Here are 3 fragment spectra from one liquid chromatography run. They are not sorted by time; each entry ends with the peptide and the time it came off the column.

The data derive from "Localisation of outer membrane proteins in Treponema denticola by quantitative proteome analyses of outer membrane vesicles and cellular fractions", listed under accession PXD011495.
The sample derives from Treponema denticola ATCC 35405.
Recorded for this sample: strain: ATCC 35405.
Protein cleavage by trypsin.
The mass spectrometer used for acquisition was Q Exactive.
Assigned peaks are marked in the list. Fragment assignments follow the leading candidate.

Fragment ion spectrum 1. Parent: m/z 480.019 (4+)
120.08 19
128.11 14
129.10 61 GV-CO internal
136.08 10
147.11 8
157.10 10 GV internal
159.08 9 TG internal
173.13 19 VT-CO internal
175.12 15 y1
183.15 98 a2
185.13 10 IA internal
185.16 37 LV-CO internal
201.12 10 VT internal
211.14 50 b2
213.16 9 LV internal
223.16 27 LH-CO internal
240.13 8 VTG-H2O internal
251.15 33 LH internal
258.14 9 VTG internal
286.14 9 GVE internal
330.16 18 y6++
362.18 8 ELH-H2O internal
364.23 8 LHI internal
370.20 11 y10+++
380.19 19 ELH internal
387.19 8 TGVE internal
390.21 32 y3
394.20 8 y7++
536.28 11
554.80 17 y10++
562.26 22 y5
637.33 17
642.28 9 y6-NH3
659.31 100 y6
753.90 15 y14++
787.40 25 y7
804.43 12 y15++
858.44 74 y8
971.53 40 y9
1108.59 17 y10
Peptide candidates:
1. PLVTGVELHIAKPGDNTR (0.99)
RT: 55.9 min

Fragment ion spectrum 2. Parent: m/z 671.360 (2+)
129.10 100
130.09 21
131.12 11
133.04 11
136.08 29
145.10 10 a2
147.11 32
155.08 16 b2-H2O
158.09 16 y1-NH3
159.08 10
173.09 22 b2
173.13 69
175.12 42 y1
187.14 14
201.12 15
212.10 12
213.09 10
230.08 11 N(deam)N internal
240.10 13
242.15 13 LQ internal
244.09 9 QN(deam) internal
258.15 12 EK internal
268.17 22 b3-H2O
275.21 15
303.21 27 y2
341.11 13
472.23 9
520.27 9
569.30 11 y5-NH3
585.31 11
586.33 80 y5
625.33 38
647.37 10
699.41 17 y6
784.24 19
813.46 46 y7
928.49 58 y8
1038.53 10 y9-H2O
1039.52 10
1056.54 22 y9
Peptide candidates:
1. ATLQN(deam)NLPGEKR (0.99)
RT: 31.5 min

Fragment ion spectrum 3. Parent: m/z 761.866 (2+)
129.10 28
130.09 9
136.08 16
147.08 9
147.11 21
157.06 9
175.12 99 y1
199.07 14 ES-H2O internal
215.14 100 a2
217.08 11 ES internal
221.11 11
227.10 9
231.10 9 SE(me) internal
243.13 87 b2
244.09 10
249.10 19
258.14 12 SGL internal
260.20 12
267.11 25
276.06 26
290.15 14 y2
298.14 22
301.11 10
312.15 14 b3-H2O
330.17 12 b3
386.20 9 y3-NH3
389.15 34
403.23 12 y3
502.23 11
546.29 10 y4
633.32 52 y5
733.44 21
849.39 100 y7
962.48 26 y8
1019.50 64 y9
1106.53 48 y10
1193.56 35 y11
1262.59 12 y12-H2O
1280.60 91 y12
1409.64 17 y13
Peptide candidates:
1. IESSSGLSESE(me)IDR (0.90)
RT: 46.8 min